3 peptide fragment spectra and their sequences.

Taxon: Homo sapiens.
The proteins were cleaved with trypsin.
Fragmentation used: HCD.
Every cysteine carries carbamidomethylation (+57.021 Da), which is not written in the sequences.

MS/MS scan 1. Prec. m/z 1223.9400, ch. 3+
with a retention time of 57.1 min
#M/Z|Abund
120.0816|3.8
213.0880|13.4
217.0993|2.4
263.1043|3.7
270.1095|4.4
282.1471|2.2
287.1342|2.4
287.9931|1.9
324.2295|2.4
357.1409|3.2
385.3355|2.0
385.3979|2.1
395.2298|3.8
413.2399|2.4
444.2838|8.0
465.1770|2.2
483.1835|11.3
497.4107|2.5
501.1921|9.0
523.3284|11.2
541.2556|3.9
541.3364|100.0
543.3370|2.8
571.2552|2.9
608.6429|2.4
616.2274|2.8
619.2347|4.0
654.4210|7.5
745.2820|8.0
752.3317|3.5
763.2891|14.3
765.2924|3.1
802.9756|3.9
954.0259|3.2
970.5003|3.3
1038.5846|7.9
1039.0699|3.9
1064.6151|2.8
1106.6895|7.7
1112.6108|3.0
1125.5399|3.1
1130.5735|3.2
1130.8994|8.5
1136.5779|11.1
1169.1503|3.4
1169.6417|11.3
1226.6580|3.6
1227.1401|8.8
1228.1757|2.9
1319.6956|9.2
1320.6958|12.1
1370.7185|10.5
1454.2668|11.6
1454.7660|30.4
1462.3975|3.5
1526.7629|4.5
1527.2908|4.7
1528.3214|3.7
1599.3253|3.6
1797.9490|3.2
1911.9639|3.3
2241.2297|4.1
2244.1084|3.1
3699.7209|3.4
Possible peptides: {"FDPDGSGSPATWDNFGIWDNRIDEPILLPPSIK": 0.90}
Order not fixed by the main ion series: F1-D2, P3-S6, G7-S8, P9-T11, N14-F15, G16-D19, N20-D23, E24-L27, P30-K33
Marked peaks: 120.08 F immonium, 213.09 internal DP, 263.10 b2, 270.11 internal PDG, 282.15 internal PPS, 324.23 internal PIL, 357.14 internal PDGS, 395.23 internal LPPS, 444.28 y4, 523.33 y5-H2O, 541.34 y5, 571.26 internal PATWD, 619.23 b6, 654.42 y6, 745.28 b8-H2O, 763.29 b8, 802.98 y14(2+), 1038.58 y18(2+), 1106.69 y10, 1136.58 y31(3+), 1169.15 y20(2+), 1226.66 y21(2+), 1319.70 y22(2+), 1454.27 y25(2+), 1454.77 y25(2+) M+1

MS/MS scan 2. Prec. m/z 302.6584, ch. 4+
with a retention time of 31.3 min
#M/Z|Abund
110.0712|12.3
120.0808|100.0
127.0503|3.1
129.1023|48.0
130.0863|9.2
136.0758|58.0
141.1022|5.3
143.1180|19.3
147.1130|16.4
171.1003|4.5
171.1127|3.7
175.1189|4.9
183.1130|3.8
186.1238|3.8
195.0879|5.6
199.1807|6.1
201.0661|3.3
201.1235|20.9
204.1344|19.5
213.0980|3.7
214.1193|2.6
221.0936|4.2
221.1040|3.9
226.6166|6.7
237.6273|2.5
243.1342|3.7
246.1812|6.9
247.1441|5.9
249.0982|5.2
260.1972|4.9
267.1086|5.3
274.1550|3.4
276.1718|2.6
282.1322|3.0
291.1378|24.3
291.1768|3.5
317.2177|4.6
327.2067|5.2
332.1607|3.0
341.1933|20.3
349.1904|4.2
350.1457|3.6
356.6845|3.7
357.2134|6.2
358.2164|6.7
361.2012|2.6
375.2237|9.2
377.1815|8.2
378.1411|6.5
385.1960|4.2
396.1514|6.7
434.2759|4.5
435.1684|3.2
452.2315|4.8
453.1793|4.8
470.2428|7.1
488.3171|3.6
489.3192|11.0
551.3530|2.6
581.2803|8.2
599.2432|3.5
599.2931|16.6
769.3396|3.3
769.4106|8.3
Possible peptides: {"FKYGIEEHGK": 0.99}
Order not fixed by the main ion series: F1-K2, I5-E7
Marked peaks: 110.07 H immonium, 120.08 F immonium, 129.10 y1-H2O, 130.09 y1-NH3, 136.08 Y immonium, 143.12 internal GI-CO, 147.11 y1, 171.10 y3(2+), 171.11 internal GI, 186.12 y2-H2O, 195.09 internal HG, 204.13 y2, 221.09 internal YG, 226.62 y4-H2O(2+), 243.13 internal IE, 249.10 internal EH-H2O, 267.11 internal EH, 276.17 b2, 291.14 y5-H2O(2+), 341.19 y3, 349.19 internal KYG, 356.68 y6(2+), 378.14 internal EEH-H2O, 385.20 y7(2+), 396.15 internal EEH

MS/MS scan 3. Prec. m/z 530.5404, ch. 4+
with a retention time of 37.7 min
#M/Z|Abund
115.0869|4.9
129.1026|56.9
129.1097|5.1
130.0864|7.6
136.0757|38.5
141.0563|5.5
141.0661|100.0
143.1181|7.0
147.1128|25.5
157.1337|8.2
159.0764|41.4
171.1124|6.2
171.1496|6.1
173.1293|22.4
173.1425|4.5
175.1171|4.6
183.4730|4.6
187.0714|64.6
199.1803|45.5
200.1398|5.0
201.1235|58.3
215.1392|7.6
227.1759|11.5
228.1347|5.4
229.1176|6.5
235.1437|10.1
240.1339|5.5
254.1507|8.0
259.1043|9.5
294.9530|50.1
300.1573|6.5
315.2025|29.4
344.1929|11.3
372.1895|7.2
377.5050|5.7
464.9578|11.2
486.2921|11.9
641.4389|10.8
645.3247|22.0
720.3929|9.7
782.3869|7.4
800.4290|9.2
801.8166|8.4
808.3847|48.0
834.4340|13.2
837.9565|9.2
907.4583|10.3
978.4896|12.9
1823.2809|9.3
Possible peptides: {"ADISGNITKIKAVYDTNPAK": 0.90}
Order not fixed by the main ion series: A1-D2, S4-K11, D15-N17, P18-A19
Marked peaks: 129.10 y1-H2O, 130.09 y1-NH3, 136.08 Y immonium, 143.12 internal AV-CO, 147.11 y1, 159.08 a2, 171.11 internal AV, 187.07 b2, 200.14 y2-H2O, 201.12 y2-NH3, 215.14 internal IT, 228.13 internal NI, 229.12 internal DI, 259.10 internal SGN, 300.16 b3, 315.20 y3, 372.19 internal ISGN, 645.32 y6, 808.38 y7, 907.46 y8, 978.49 y9